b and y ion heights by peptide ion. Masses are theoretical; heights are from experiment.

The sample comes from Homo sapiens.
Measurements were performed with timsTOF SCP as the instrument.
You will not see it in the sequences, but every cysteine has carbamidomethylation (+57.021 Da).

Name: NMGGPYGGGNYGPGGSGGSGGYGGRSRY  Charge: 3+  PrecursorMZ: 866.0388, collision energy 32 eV
{246.091, 54} b2
{338.182, 62} y2
{360.134, 51} b4
{587.273, 40} y12^2
{620.250, 10} b6
{659.300, 49} y14^2
{677.271, 49} b7
{695.358, 47} y6
{734.293, 9} b8
{736.337, 29} y16^2
{764.848, 42} y17^2
{960.423, 67} y21^2
{988.933, 100} y22^2
{1118.991, 36} y24^2
{1147.502, 34} y25^2
{1176.013, 63} y26^2

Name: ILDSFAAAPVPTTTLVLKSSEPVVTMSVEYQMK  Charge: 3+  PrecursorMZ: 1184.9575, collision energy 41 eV
{429.234, 68} b4
{569.275, 28} y4
{576.303, 31} b5
{647.340, 95} b6
{698.318, 24} y5
{718.377, 100} b7
{789.414, 52} b8
{985.535, 18} b10
{1071.588, 5} b21^2
{1185.618, 50} y21^2

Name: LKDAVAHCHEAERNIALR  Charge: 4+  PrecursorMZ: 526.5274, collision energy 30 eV
{357.213, 51} b3
{371.738, 80} y6^2
{428.250, 38} b4
{436.259, 64} y7^2
{471.778, 100} y8^2
{527.319, 9} b5
{536.299, 87} y9^2
{581.277, 21} b10^2
{586.367, 47} y5
{604.828, 61} y10^2
{684.844, 64} y11^2
{735.415, 16} b7
{742.468, 53} y6
{753.373, 51} y12^2
{788.892, 48} y13^2
{871.511, 26} y7
{895.445, 39} b8

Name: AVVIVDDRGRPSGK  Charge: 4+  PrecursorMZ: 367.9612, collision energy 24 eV
{379.225, 72} y7^2
{388.219, 71} y4
{436.738, 78} y8^2
{494.252, 21} y9^2
{543.786, 100} y10^2
{544.320, 32} y5
{600.328, 67} y11^2
{601.342, 22} y6

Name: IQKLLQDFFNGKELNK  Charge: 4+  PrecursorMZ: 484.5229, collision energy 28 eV
{242.150, 54} b2
{374.240, 32} y3
{475.259, 71} y8^2
{483.329, 40} b4
{503.282, 37} y4
{606.306, 66} y10^2
{631.377, 31} y5
{652.854, 50} b11^2
{670.336, 100} y11^2
{688.399, 62} y6
{783.420, 27} y13^2
{802.442, 23} y7
{847.467, 19} y14^2
{949.510, 42} y8

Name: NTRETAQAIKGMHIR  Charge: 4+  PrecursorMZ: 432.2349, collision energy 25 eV
{288.203, 65} y2
{337.167, 8} b6^2
{371.213, 40} y6^2
{372.199, 40} b3
{425.262, 24} y3
{427.755, 84} y7^2
{463.274, 94} y8^2
{493.257, 50} b9^2
{501.242, 49} b4
{527.303, 52} y9^2
{556.302, 87} y4
{562.821, 100} y10^2
{585.815, 59} b11^2
{602.289, 61} b5
{613.324, 97} y5
{613.345, 57} y11^2
{673.326, 46} b6
{741.419, 69} y6
{854.503, 29} y7
{872.422, 19} b8

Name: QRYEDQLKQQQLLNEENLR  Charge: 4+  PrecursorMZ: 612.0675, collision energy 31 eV
{285.167, 14} b2
{288.203, 15} y2
{289.140, 19} b4^2
{402.246, 28} y3
{410.683, 10} b6^2
{444.233, 2} y7^2
{448.230, 15} b3
{531.272, 15} b8^2
{531.289, 49} y4
{577.273, 11} b4
{595.302, 46} b9^2
{628.833, 36} y10^2
{659.331, 23} b10^2
{660.331, 49} y5
{692.300, 43} b5
{723.360, 14} b11^2
{756.910, 13} y12^2
{774.374, 100} y6
{779.902, 33} b12^2
{820.358, 21} b6
{836.444, 8} b13^2
{887.458, 11} y7
{893.466, 23} b14^2
{933.442, 13} b7
{1000.542, 3} y8
{1061.537, 10} b8
{1189.596, 12} b9

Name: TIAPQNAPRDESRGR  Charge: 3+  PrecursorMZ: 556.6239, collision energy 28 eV
{215.139, 30} b2
{238.140, 51} y4^2
{286.176, 34} b3
{302.662, 25} y5^2
{486.752, 48} y8^2
{522.271, 39} y9^2
{579.292, 24} y10^2
{604.316, 20} y5
{625.330, 35} b6
{640.815, 20} b12^2
{643.321, 34} y11^2
{691.848, 100} y12^2
{718.866, 22} b13^2
{719.343, 35} y6
{727.366, 66} y13^2
{783.908, 22} y14^2

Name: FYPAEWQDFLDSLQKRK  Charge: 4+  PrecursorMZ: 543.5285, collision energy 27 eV
{311.139, 48} b2
{380.245, 54} y6^2
{431.309, 41} y3
{437.759, 39} y7^2
{479.229, 32} b4
{494.301, 43} y8^2
{559.367, 36} y4
{608.271, 50} b5
{625.349, 100} y10^2
{672.452, 42} y5
{689.378, 44} y11^2
{759.484, 62} y6
{782.418, 60} y12^2
{874.510, 69} y7
{882.457, 45} y14^2

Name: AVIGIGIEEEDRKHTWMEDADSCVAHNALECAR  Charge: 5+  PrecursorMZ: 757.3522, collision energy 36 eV
{246.156, 29} y2
{284.197, 19} b3
{341.218, 52} b4
{406.187, 29} y3
{417.200, 15} y7^2
{454.302, 28} b5
{485.730, 39} y8^2
{511.324, 5} b6
{521.248, 15} y9^2
{535.229, 38} y4
{570.783, 48} y10^2
{641.836, 22} b12^2
{648.313, 61} y5
{650.798, 19} y11^2
{694.314, 32} y12^2
{719.350, 98} y6
{751.827, 24} y13^2
{774.412, 16} b14^2
{787.346, 15} y14^2
{833.393, 100} y7
{844.859, 12} y15^2
{882.493, 7} b9
{909.381, 35} y16^2
{970.452, 26} y8
{974.901, 26} y17^2
{1041.489, 51} y9
{1067.941, 17} y18^2
{1105.531, 15} b19^2
{1118.464, 17} y19^2
{1140.558, 3} y10
{1198.563, 14} b21^2
{1300.589, 5} y11
{1387.620, 2} y12

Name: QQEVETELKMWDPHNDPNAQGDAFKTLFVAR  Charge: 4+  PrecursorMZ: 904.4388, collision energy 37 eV
{246.156, 30} y2
{257.124, 100} b2
{386.167, 32} b3
{417.763, 52} y7^2
{485.235, 18} b4
{491.298, 41} y8^2
{492.293, 24} y4
{526.816, 39} y9^2
{605.377, 36} y5
{612.840, 69} y11^2
{614.278, 27} b5
{676.870, 49} y12^2
{706.425, 73} y6
{712.388, 47} y13^2
{715.326, 27} b6
{759.351, 18} b12^2
{817.936, 39} y15^2
{834.520, 28} y7
{844.368, 81} b7
{875.450, 13} y16^2
{981.588, 30} y8
{1001.000, 34} y18^2
{1049.527, 32} y19^2
{1052.625, 5} y9
{1085.547, 47} b9
{1450.711, 5} y25^2